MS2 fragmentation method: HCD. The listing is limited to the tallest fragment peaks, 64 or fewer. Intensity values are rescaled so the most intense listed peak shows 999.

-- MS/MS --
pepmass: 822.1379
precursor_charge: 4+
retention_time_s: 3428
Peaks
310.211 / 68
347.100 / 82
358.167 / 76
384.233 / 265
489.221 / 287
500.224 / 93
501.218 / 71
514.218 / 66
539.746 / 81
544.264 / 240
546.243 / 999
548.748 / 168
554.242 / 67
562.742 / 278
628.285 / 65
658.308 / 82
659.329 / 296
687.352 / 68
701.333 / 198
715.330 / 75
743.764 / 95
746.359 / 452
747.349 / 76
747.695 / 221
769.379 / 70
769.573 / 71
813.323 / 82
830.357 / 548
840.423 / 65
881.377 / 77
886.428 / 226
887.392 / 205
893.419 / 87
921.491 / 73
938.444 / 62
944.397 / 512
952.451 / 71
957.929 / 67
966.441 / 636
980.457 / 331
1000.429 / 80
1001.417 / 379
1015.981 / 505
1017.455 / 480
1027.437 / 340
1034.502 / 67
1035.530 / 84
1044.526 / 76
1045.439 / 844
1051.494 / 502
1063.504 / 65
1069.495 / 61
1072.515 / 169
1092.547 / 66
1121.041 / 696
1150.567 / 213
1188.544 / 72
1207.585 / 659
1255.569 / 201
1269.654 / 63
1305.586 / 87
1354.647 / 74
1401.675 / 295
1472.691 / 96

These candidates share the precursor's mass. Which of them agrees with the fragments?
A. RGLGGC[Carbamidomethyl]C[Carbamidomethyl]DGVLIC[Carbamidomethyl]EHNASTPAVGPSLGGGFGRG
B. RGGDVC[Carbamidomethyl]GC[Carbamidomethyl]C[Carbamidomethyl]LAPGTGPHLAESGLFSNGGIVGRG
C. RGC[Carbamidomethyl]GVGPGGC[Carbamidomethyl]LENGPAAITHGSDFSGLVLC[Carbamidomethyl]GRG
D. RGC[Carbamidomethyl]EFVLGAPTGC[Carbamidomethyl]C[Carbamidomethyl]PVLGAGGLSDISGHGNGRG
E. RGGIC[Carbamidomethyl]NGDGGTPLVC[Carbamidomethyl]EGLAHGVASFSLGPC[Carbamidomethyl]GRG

Selected: E, RGGIC[Carbamidomethyl]NGDGGTPLVC[Carbamidomethyl]EGLAHGVASFSLGPC[Carbamidomethyl]GRG. Ion types: b and y; matched: 1 for A, 0 for B, 1 for C, 3 for D and 22 for E.

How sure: 0.98
Explained peaks:
310.211: PLV internal
347.100: C[Carbamidomethyl]EG internal
358.167: b7++
384.233: b4
514.218: b11-H2O++
544.264: b5
546.243: y5
562.742: b12-H2O++
628.285: b13++
658.308: b6
701.333: y14++
715.330: b7
747.695: y22+++
813.323: b8-NH3
830.357: b8
886.428: y18++
944.397: b10
957.929: y19-NH3++
966.441: y19++
1015.981: y20++
1017.455: a11
1027.437: b11-H2O
1045.439: b11
1063.504: y21-H2O++
1072.515: y21++
1121.041: y22++
1207.585: y12
1255.569: b13
1354.647: b14
1401.675: y14
1472.691: y15